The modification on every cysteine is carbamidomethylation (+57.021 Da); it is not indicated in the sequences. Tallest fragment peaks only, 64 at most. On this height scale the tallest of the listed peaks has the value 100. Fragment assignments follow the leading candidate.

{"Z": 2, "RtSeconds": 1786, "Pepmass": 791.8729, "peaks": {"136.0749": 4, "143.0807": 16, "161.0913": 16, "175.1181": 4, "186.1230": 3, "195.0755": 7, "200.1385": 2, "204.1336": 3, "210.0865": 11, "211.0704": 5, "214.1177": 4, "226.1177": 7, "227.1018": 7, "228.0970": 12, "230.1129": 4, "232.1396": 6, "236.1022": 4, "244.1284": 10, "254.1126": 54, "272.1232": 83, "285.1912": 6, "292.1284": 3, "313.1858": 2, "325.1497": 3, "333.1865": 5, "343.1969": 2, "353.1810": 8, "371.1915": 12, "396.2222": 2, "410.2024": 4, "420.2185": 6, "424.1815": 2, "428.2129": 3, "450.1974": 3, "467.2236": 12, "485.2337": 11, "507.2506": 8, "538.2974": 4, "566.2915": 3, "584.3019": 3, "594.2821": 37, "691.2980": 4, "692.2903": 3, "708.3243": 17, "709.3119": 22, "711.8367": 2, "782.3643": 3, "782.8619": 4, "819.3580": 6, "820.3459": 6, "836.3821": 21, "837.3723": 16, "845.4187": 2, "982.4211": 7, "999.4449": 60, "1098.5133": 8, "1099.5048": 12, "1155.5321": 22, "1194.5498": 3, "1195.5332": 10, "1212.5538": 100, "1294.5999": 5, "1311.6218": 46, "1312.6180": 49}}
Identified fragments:
175.1181  y1 +R
232.1396  y2 +G
333.1865  y3 +T
420.2185  y4 +S
507.2506  y5 +S
594.2821  y6 +S
708.3243  y7 +N
836.3821  y8 +Q
999.4449  y9 +Y
1098.5133  y10 +V
1155.5321  y11 +G
1212.5538  y12 +G
1311.6218  y13 +V
272.1232  b2 +[Acetyl]-TQ
371.1915  b3 +V
428.2129  b4 +G
485.2337  b5 +G
584.3019  b6 +V
691.2980  y7-NH3
819.3580  y8-NH3
982.4211  y9-NH3
1194.5498  y12-H2O
1195.5332  y12-NH3
1294.5999  y13-NH3
711.8367  y14-NH3++
254.1126  b2-H2O
353.1810  b3-H2O
410.2024  b4-H2O
467.2236  b5-H2O
566.2915  b6-H2O
244.1284  a2
343.1969  a3
782.8619  p-H2O++
214.1177  internal-VGG
292.1284  internal-YQ
313.1858  internal-VGGV
136.0749  imm(Y)
1312.6180  y13 isotope
Potential peptides:
  [Acetyl]-TQVGGVYQNSSSTGR (confidence 60%)
Measured neutral mass: 1581.731 Da

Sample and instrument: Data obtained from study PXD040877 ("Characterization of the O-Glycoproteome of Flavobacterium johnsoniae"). The analysed material came from Flavobacterium johnsoniae UW101. enzyme=trypsin. Data acquired on Orbitrap Fusion Lumos.